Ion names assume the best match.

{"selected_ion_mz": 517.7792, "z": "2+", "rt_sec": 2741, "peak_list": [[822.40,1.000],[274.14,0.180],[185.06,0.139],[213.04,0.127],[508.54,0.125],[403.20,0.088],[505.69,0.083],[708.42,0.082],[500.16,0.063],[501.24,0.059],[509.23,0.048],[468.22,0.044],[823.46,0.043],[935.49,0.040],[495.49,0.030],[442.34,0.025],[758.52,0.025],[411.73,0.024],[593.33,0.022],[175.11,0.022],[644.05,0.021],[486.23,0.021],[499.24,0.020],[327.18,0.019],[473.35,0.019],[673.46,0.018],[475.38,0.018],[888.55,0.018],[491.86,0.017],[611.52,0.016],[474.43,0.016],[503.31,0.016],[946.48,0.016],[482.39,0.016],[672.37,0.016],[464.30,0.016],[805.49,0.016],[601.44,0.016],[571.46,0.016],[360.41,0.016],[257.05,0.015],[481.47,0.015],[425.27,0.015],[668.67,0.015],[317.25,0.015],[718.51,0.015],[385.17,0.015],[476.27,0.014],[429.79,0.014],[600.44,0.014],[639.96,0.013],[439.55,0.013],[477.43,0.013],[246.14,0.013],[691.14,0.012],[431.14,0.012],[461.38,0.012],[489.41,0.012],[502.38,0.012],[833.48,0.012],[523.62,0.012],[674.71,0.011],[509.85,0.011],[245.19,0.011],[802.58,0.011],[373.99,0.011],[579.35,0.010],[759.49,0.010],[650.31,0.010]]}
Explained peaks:
185.06,a2
213.04,b2
411.73,y7²⁺
442.34,b4
468.22,y8²⁺
508.54,p-H2O²⁺
593.33,y5
708.42,y6
822.40,y7
823.46,y7 isotope
935.49,y8
Candidate: VINDEFGLK 0.99
Modified residues: none
Molecular formula: C47H75N11O15
Explained intensity: 56%
Residues the ladder does not order: E5-K9

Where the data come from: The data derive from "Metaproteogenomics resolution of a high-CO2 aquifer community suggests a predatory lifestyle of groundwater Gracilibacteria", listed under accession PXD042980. Conditions of this sample: organism: groundwater microbial community; material: filtered groundwater biomass; setting: high-CO2 cold-water geyser groundwater; extract: SDS protein extract, in-gel tryptic digest. The sample was digested using trypsin. Mass spectrometer: LTQ Orbitrap Elite. Fragmentation method: CID. The fragment scans are low resolution (about ±0.5 m/z).